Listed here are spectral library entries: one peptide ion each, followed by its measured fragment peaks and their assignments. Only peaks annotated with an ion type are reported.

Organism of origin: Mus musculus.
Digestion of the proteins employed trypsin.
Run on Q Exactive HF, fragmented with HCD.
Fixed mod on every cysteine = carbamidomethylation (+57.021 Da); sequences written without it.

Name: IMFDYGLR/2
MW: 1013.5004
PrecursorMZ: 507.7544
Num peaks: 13
120.081 999 Imm-F
136.075 397 Imm-Y
158.092 152 y1-NH3
175.118 901 y1
217.136 728 a2
245.130 62 b2
271.176 74 y2-NH3
288.201 185 y2
345.220 50 y3
491.262 61 y4-NH3
623.312 210 y5
770.381 480 y6
901.420 214 y7
Probability: 0.99